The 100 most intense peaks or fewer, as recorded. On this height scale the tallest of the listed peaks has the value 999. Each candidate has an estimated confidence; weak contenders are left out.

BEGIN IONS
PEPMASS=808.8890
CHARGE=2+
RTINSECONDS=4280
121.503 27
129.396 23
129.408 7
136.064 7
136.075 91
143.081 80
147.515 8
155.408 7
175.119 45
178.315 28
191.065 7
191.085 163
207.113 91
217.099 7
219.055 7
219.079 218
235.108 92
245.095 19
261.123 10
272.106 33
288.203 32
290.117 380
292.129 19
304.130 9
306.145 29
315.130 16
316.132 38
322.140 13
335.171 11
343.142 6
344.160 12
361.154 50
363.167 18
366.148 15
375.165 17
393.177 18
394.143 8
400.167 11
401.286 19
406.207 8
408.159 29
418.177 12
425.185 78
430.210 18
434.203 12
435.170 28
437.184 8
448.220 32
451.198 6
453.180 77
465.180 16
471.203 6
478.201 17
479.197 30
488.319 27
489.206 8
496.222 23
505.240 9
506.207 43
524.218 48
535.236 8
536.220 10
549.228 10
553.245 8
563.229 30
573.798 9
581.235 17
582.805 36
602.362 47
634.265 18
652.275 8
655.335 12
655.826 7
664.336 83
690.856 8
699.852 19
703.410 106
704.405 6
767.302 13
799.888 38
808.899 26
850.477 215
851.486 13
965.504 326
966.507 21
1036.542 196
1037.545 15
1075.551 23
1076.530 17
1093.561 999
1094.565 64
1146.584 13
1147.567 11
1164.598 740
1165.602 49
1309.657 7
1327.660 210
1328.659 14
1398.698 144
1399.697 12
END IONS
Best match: SMAYAGADFTNSLLR
Posterior probability: 99%
Alternatives: none
Mods: none | Chemical formula: C70H109N19O23S | Theoretical neutral mass: 1615.7664 Da | Precursor error: -1.9 ppm | Bond coverage: 13 of 14 | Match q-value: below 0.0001 | Precursor neutral mass: 1615.763 Da | Specificity: one end was not made by the enzyme
Matched peaks: y1 = 175.119; y2 = 288.203; y3 = 401.286; y4 = 488.319; y5 = 602.362; y6 = 703.410; y7 = 850.477; y8 = 965.504; y9 = 1036.542; y10 = 1093.561; y11 = 1164.598; y11^2 = 582.805; y12 = 1327.660; y12^2 = 664.336; y13 = 1398.698; y13^2 = 699.852; b2 = 219.079; b3 = 290.117; b4 = 453.180; b5 = 524.218; b6 = 581.235; b7 = 652.275; b8 = 767.302; y10-H2O = 1075.551; y10-NH3 = 1076.530; y11-H2O = 1146.584; y11-NH3 = 1147.567; y11-H2O^2 = 573.798; y12-H2O = 1309.657; y12-H2O^2 = 655.335; y12-NH3^2 = 655.826; b3-H2O = 272.106; b4-H2O = 435.170; b5-H2O = 506.207; b6-H2O = 563.229; b7-H2O = 634.265; a2 = 191.085; a4 = 425.185; a5 = 496.222; a6 = 553.245; p-H2O^2 = 799.888; internal AY-CO = 207.113; internal AY = 235.108; internal YAG = 292.129; internal AYA = 306.145; internal AGAD = 315.130; internal FTN = 363.167; internal MAY = 366.148; internal MAYA = 437.184; Y immonium = 136.075; y7+i = 851.486; y8+i = 966.507; y9+i = 1037.545; y10+i = 1094.565; y11+i = 1165.602; y12+i = 1328.659; y13+i = 1399.697

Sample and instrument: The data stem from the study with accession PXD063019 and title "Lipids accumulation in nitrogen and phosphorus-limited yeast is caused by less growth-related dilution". The study's record names Yarrowia lipolytica and Rhodotorula toruloides. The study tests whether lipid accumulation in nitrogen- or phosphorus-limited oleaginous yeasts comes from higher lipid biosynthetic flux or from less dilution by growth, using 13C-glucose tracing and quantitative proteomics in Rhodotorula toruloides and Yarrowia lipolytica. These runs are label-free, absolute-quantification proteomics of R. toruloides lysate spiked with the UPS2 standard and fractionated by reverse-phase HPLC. The sample: strain: IFO0880; material: cells; method: label-free data-dependent acquisition, Orbitrap Fusion Lumos. Digestion: trypsin. Fragmentation was done with HCD.